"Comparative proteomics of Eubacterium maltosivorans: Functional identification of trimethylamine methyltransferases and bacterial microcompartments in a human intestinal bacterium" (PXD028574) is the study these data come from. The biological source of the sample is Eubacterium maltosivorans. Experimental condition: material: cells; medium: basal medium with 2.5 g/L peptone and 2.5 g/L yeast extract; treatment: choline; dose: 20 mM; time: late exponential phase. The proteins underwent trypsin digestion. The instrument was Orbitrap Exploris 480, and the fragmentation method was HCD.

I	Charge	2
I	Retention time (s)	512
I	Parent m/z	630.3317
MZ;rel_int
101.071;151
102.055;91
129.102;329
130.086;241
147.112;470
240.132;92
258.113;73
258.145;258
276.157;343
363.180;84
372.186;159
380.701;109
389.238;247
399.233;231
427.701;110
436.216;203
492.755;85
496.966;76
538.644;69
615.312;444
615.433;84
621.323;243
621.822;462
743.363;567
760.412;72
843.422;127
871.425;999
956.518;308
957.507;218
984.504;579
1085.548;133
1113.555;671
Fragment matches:
y1+ +K 147.112
y2+ +E 276.157
y3+ +L 389.238
b3+ +RIE 399.233
b5+ +SE 615.312
b6+ +Q 743.363
b6++ 372.186
b7+ +Q 871.425
b7++ 436.216
b8+ +L 984.504
b8++ 492.755
b9+ +E 1113.555
y1-H2O+ 129.102
y1-NH3+ 130.086
y2-H2O+ 258.145
y7-H2O+ 843.422
y9-H2O+ 1085.548
b6-H2O++ 363.180
b7-NH3++ 427.701
a8+ 956.518
p-H2O++ 621.323
p-NH3++ 621.822
Imm-Q 101.071
Imm-E 102.055
Peptide matches: {"RIESEQQLEK": "confident"}
Modifications: none; Precursor mass error: -2.3 ppm; Species: Eubacterium maltosivorans; Measured neutral mass: 1258.649 Da; Order taken from the database: R1-E3, S4-E5